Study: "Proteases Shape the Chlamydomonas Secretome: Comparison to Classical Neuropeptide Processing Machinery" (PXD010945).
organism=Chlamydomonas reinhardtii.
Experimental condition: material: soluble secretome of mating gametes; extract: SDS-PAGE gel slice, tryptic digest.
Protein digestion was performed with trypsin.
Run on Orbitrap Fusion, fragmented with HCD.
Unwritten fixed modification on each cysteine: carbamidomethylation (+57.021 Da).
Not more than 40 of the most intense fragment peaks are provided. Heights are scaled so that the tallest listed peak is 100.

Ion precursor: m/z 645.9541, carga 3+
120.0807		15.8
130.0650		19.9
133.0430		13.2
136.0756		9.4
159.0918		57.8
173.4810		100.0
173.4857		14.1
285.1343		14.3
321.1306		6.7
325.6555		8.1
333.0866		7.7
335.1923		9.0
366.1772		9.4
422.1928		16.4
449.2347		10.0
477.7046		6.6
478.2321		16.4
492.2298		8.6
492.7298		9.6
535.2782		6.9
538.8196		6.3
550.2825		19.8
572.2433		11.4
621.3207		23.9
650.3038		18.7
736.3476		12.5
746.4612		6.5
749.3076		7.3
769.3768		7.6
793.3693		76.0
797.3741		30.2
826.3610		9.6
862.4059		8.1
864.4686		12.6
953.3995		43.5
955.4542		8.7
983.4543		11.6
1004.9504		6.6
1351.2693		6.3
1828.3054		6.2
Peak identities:
y3	335.1923
y4	449.2347
y5	550.2825
y6	621.3207
y7	736.3476
y8	793.3693
y9	953.3995
y14^2+	826.3610
b2	285.1343
b3	422.1928
b4	535.2782
b5	650.3038
b5^2+	325.6555
b6	797.3741
b7	983.4543
b7^2+	492.2298
b8^2+	572.2433
y3-H2O^2+	159.0918
a6	769.3768
a7	955.4542
internal-CGD	333.0866
internal-HID	366.1772
imm. F	120.0807
imm. C(cam)	133.0430
b7^2+ iso1	492.7298
Hits:
1) FHHIDFWCGDATNTSK (99%)
Elemental formula: C86H118N24O26S
Calculated mass: 1934.8370 Da
Bonds covered: 12 of 15
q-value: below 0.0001
Taxon: Chlamydomonas reinhardtii
Measured neutral mass: 1934.840 Da